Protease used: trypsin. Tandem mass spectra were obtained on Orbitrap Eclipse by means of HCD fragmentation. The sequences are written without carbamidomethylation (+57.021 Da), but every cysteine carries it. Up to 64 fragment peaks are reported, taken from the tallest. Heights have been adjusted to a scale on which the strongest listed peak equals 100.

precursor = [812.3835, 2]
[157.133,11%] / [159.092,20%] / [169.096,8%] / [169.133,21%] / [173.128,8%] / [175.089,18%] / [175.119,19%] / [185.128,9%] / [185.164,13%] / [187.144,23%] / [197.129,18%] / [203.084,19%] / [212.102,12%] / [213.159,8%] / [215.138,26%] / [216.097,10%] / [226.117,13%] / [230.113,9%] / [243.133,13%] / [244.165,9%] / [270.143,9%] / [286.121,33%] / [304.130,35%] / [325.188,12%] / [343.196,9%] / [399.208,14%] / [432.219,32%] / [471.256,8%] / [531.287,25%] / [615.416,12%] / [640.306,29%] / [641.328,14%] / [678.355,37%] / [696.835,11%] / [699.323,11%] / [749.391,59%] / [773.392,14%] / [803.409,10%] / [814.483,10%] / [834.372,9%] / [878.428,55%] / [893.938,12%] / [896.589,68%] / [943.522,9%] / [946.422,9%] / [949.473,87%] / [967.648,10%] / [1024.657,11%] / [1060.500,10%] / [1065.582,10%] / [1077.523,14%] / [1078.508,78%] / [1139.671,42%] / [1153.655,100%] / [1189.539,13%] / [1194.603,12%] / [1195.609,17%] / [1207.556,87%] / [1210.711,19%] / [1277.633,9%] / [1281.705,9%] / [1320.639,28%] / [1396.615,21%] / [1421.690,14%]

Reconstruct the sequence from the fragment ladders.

Precursor m/z = 812.3835, charge = 2+, neutral mass = 1622.752 Da.

y ladder from the C-terminus, baseline water + proton = 19.018:
y1 175.119: +156.101 = R
y? 432.219: +257.100 = perhaps A + W, or C(+57.02) + P, or E + Q (order unknown)
y? 531.287: +99.068 = V
y? 678.355: +147.068 = F
y? 749.391: +71.036 = A
y? 878.428: +129.037 = E
y? 949.473: +71.045 = A
y? 1078.508: +129.035 = E
y? 1207.556: +129.048 = E
y? 1421.690: +214.134 = perhaps L/I + T (order unknown)
MH+ minus the last y ion: 202.07 = perhaps A + M, or D + S (order unknown)

The b series goes from the N-terminus, and its starting value is a proton (1.007):
b2 203.084: +202.077 = perhaps A + M, or D + S, or T + T (order unknown)
b3 304.130: +101.046 = T
b? 946.422: +642.292 = a stretch that the mass alone does not identify

The complement of y 1207.556 lies 113.08 from b 304.130: L/I

These singly charged ions give only part of the sequence: <gap 202.077>TLEEAEAFV<gap 257.100>R. I and L are not distinguished.

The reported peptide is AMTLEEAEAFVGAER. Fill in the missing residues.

AM weighs 202.078, for the gap of 202.077.
GAE weighs 257.101, for the gap of 257.100.
Calculated mass 1622.761 Da; observed 1622.752 Da.

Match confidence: 99%
Annotation:
mz,ion
175.089,a2
175.119,y1
187.144,internal TL-CO
197.129,internal TL-H2O
203.084,b2
215.138,internal TL
243.133,internal LE
286.121,b3-H2O
304.130,b3
399.208,b4-H2O
432.219,y4
531.287,y5
678.355,y6
749.391,y7
878.428,y8
946.422,b9
949.473,y9
1060.500,y10-H2O
1078.508,y10
1189.539,y11-H2O
1207.556,y11
1421.690,y13